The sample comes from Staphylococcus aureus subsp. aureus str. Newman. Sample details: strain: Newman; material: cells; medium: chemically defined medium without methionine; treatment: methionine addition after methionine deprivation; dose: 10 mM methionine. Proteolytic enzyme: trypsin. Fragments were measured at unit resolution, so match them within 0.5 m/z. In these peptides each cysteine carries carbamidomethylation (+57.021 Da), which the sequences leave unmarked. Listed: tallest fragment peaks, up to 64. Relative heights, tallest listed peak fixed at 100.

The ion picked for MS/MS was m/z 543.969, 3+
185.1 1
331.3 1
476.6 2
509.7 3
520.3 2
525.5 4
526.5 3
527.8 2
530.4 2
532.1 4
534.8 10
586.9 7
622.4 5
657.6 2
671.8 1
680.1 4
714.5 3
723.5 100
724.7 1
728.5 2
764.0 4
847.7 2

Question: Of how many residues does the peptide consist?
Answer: 15 residues.

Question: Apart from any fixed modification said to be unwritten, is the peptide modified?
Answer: No, nothing to report.

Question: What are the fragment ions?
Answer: 530.4 -> y9²⁺; 586.9 -> y10²⁺ +L; 622.4 -> y11²⁺ +A; 680.1 -> y12²⁺ +D; 723.5 -> y13²⁺ +S; 185.1 -> b2 +AI; 728.5 -> b14²⁺; 714.5 -> y13-H2O²⁺

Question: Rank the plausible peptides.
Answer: AISDALQIDSATIRR
Posterior probability: 99%

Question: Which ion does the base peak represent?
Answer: That peak, m/z 723.5, is y13²⁺: the last 13 residues (SDALQIDSATIRR), charge 2+.

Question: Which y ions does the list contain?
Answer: y9, y10, y11, y12 and y13.